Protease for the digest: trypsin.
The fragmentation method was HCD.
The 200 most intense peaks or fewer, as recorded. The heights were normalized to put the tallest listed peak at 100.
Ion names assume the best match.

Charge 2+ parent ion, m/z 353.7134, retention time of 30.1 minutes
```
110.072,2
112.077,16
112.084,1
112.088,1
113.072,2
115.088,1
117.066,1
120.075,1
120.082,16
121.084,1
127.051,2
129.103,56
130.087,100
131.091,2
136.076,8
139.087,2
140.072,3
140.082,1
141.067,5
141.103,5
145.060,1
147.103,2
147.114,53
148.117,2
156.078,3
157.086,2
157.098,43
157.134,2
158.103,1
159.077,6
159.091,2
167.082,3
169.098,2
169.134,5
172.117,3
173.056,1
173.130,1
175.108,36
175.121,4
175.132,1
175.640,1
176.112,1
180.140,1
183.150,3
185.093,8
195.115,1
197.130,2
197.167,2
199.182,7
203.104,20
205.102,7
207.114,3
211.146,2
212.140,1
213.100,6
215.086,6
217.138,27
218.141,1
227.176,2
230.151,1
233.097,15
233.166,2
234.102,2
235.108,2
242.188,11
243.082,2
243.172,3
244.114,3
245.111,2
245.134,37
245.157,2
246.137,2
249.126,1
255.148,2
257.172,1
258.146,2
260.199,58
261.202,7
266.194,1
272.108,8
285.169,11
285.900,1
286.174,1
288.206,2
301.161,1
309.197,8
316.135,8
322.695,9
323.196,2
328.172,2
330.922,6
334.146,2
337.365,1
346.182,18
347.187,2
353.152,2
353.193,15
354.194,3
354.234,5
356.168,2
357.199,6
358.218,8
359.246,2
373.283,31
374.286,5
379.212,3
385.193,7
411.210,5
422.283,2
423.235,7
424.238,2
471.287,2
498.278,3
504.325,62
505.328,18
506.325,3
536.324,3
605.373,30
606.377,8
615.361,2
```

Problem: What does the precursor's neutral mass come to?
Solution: 705.412 Da, obtained as 2 × (m/z − 1.00728).

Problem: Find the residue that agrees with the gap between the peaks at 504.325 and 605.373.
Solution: That is a gap of 101.048, so it matches threonine (T) (residue mass 101.048).

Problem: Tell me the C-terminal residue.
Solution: Lysine (K)

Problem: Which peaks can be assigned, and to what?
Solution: y1 +K at 147.114 | y2 +L at 260.199 | y3 +L at 373.283 | y4 +M at 504.325 | y5 +T at 605.373 | b2 +TT at 203.104 | b3 +M at 334.146 | y1-H2O at 129.103 | y1-NH3 at 130.087 | y2-H2O at 242.188 | y2-NH3 at 243.172 | b2-H2O at 185.093 | b3-H2O at 316.135 | a2 at 175.108 | int(LL-CO) at 199.182 | int(TM-CO) at 205.102 | int(TM-H2O) at 215.086 | int(ML-CO) at 217.138 | int(LL) at 227.176 | int(TM) at 233.097 | int(ML) at 245.134 | int(TML-H2O) at 328.172 | int(TML) at 346.182 | int(MLL) at 358.218 | y1-NH3 13C at 131.091 | y1 13C at 148.117 | int(ML-CO) 13C at 218.141 | int(TM) 13C at 234.102 | int(ML) 13C at 246.137 | y2 13C at 261.202 | int(TML) 13C at 347.187 | y3 13C at 374.286 | y4 13C at 505.328 | y5 13C at 606.377

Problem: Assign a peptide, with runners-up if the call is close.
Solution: TTMLLK (98%)